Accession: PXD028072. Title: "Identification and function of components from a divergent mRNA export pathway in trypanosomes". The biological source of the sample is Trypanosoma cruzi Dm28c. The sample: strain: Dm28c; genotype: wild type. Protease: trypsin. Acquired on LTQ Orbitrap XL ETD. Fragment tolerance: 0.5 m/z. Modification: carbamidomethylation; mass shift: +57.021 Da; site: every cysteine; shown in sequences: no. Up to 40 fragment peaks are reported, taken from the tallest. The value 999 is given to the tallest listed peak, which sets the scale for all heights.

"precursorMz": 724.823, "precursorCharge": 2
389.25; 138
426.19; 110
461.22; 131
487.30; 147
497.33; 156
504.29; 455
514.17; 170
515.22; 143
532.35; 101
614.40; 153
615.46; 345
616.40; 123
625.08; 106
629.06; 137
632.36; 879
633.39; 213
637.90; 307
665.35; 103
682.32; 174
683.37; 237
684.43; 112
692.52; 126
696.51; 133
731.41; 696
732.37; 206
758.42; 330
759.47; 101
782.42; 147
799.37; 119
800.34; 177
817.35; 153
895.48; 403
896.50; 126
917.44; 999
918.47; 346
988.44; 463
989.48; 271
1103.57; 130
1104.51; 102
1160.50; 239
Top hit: SSNGDAWVQDANGK
Assignment confidence: secure, 99%
Close rivals: none close
Modifications: none; Bonds covered: 9 of 13; Precursor neutral mass: 1447.631 Da; Order taken from the database: A11-K14
Explained peaks: {"y(4)": 389.25, "b(5)": 461.22, "y(5)-NH3": 487.30, "y(5)": 504.29, "b(6)-H2O": 514.17, "b(6)": 532.35, "y(6)-H2O": 614.40, "y(6)": 632.36, "y(6) isotope": 633.39, "y(12)²⁺": 637.90, "y(7)": 731.41, "y(7) isotope": 732.37, "b(8)-H2O": 799.37, "b(8)-NH3": 800.34, "b(8)": 817.35, "y(8)": 917.44, "y(8) isotope": 918.47, "y(9)": 988.44, "y(9) isotope": 989.48, "y(10)": 1103.57, "y(10) isotope": 1104.51, "y(11)": 1160.50}